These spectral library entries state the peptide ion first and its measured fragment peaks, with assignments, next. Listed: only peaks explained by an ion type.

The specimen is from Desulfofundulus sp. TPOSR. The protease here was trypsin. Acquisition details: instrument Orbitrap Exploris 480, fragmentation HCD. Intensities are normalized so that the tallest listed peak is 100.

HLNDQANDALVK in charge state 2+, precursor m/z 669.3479
110.072 93 imm H
129.103 68 y1-H2O
130.088 20 y1-NH3
147.114 44 y1
223.158 67 a2
246.183 32 y2
251.151 100 b2
430.308 20 y4
454.699 22 b8²⁺
660.832 27 p-NH3²⁺
858.476 16 y8
908.400 19 b8
973.495 14 y9
979.428 47 b9
1087.544 58 y10
1092.520 39 b10
1200.632 18 y11
Confidence: confident

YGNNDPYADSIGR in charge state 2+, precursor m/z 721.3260
136.076 25 imm Y
172.074 2 int GN
175.120 4 y1
221.093 4 b2
229.094 3 int NN
232.142 8 y2
286.117 2 int GNN
335.137 6 b3
344.123 4 int NND
401.145 5 int GNND
432.257 15 y4
439.727 8 y8²⁺
449.183 3 b4
547.182 9 b5-NH3
547.287 12 y5
564.205 12 b5
618.325 14 y6
781.391 13 y7
878.443 100 y8
993.469 11 y9
1107.520 5 y10
1278.585 4 y12
Confidence: confident

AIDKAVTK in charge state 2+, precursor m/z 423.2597
129.103 20 y1-H2O
130.087 10 y1-NH3
147.114 16 y1
157.134 89 a2
185.129 18 b2
230.151 4 y2-H2O
244.131 6 int DK
248.162 12 y2
300.159 3 b3
315.166 3 int DKA
331.200 8 y6²⁺
347.230 6 y3
387.741 20 y7²⁺
414.238 11 int DKAV
418.268 12 y4
428.251 4 b4
481.281 3 b5-H2O
499.290 6 b5
546.364 15 y5
598.359 9 b6
643.380 9 y6-H2O
661.391 100 y6
699.407 4 b7
774.478 7 y7
Confidence: confident

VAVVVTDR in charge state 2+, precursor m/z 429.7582
143.119 43 a2
171.114 73 b2
171.150 21 int VV-CO
173.130 6 int VT-CO
175.120 21 y1
199.145 16 int VV
201.124 56 int VT
270.183 25 b3
374.170 4 y3-NH3
391.197 18 y3
490.264 90 y4
589.334 100 y5
688.402 81 y6
759.441 38 y7
Confidence: confident

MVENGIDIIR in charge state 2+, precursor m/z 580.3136
102.055 8 imm E
104.053 21 imm M
175.120 8 y1
201.125 4 int VE-CO
203.122 100 a2
229.120 4 int VE
231.117 28 b2
288.203 6 y2
360.163 5 b3
401.290 11 y3
516.318 19 y4
629.402 5 y5
686.424 20 y6
783.438 5 y7-NH3
800.467 38 y7
911.503 13 y8-H2O
912.491 16 y8-NH3
929.508 93 y8
1028.583 13 y9
Confidence: confident